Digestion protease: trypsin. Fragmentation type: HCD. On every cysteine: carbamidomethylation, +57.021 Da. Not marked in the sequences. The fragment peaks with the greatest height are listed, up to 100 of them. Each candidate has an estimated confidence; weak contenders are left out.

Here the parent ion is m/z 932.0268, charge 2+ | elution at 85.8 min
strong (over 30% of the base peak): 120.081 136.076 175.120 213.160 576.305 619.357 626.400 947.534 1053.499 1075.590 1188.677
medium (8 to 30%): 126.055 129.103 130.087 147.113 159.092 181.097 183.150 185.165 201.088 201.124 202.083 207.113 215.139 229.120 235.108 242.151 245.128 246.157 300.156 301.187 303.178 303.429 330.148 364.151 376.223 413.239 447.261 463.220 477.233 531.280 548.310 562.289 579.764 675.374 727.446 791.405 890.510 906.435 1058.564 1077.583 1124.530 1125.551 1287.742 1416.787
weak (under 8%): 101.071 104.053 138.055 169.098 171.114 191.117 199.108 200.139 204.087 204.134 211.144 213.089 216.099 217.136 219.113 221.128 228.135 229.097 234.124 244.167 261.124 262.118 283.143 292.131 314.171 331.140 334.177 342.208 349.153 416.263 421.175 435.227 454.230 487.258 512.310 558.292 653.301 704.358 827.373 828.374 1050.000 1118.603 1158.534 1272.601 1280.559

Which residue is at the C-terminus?
Arginine (R).

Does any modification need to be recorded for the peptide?
No reportable modification.

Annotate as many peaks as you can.
m/z 175.120: y1
m/z 246.157: y2
m/z 303.178: y3
m/z 416.263: y4
m/z 626.400: y6
m/z 727.446: y7
m/z 890.510: y8
m/z 947.534: y9
m/z 1075.590: y10
m/z 1188.677: y11
m/z 1287.742: y12
m/z 1416.787: y13
m/z 213.160: b2
m/z 376.223: b3
m/z 447.261: b4
m/z 576.305: b5
m/z 675.374: b6
m/z 1058.564: y10-NH3
m/z 558.292: b5-H2O
m/z 185.165: a2
m/z 548.310: a5
m/z 171.114: int IG
m/z 181.097: int TP-H2O
m/z 183.150: int PI-CO
m/z 199.108: int TP
m/z 201.088: int AE
m/z 201.124: int EV-CO
m/z 207.113: int YA-CO
m/z 211.144: int PI
m/z 229.120: int EV
m/z 235.108: int YA
m/z 242.151: int LQ
m/z 300.156: int AEV
m/z 334.177: int VYA
m/z 349.153: int QGY
m/z 364.151: int YAE
m/z 413.239: int AEVL
m/z 463.220: int VYAE
m/z 101.071: Imm-Q
m/z 136.076: Imm-Y

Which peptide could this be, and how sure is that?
{"IVYAEVLQGYTPIIGAR": 0.99}

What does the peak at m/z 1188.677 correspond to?
m/z 1188.677 is assigned as y11, that is, the last 11 residues (LQGYTPIIGAR), charge 1+.

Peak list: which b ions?
b2, b3, b4, b5 and b6.

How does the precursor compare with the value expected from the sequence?
The theoretical m/z is 932.0224, which gives an error of +4.8 ppm.

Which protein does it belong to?
Calcium-activated chloride channel regulator 4A (Clca4a, Q6Q473, Mus musculus), residues 613 to 629; the same sequence is also encoded elsewhere (other genes: 1).